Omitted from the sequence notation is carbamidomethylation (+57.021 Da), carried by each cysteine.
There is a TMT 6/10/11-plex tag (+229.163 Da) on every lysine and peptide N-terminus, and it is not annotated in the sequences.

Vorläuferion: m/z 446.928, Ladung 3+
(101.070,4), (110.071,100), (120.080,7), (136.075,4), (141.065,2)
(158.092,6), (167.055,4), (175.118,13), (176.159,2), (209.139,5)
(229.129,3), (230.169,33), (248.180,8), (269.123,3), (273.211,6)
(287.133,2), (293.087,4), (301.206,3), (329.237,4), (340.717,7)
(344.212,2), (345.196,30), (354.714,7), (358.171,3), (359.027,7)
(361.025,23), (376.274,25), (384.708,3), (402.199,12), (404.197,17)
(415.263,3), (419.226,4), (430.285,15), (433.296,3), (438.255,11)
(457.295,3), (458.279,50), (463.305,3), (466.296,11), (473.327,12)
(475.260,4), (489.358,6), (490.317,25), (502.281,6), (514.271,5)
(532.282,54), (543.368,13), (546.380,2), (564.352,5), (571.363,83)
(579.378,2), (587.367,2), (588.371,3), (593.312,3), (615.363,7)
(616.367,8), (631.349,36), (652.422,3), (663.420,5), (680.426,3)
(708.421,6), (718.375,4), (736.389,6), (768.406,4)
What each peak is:
175.118  y1+
475.260  y4+
532.282  y5+
631.349  y6+
768.406  y7+
384.708  y7++
345.196  b1+
458.279  b2+
571.363  b3+
708.421  b4+
354.714  b4++
158.092  y1-NH3+
229.129  y2-NH3+
514.271  y5-H2O+
430.285  a2+
543.368  a3+
680.426  a4+
269.123  int(GTQ-H2O)
287.133  int(GTQ)
358.171  int(GTQA)
101.070  immonium Q
110.071  immonium H
230.169  cleaved tag
Call: DLLHVGTQAR 99%
Mods: only the fixed ones | Elemental formula: C55[13C]4H100N17[15N]O17 | Calculated mass: 1337.7618 Da | Explained intensity: 63% | Source protein: 5-oxoprolinase, ATP-hydrolysing (OPLAH, A0ABI7VT47) | Observed mass: 1337.762 Da | Stretches of unproven order: T7-A9

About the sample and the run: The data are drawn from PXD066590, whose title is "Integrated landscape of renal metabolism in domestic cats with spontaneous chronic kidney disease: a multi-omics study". The specimen is from Felis catus. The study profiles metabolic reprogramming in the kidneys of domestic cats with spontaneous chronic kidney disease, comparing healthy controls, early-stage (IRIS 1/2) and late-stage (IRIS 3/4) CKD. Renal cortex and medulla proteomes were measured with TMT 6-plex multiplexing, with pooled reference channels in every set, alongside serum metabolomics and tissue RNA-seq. Recorded for this sample: material: kidney cortex. Digested with trypsin. The spectra were recorded on Orbitrap Fusion Lumos.